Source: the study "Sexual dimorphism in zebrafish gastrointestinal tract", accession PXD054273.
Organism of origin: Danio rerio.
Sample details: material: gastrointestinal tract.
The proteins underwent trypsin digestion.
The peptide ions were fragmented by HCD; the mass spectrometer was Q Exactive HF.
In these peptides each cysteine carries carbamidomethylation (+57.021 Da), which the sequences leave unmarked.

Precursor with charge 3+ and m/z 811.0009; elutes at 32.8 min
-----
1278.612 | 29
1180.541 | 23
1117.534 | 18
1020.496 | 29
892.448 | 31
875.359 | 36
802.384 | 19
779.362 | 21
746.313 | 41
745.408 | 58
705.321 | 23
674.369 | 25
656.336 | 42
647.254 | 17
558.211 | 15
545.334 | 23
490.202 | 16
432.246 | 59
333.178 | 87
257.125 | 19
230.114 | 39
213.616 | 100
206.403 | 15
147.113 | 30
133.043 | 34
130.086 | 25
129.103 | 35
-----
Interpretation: AGQQM(ox)DVESCECQM(ox)AEIVGEK (99%)
Elemental formula: C94H155N27O40S4; Precursor error: +0.1 ppm; Bonds covered: 13 of 20; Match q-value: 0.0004; Observed mass: 2429.981 Da; Stretches of unproven order: A1-Q3, Q4-D6, S9-E11, G19-E20
Marked peaks: 333.178 = y3+, 432.246 = y4+, 745.408 = y7+, 746.313 = b7+, 875.359 = b8+, 129.103 = y1-H2O+, 133.043 = C(cam) immonium, 892.448 = y8+, 147.113 = y1+, 1020.496 = y9+, 130.086 = y1-NH3+, 674.369 = y6+, 1180.541 = y10+, 545.334 = y5+, 257.125 = b3+, 647.254 = b6+, 490.202 = internal-QM(ox)DV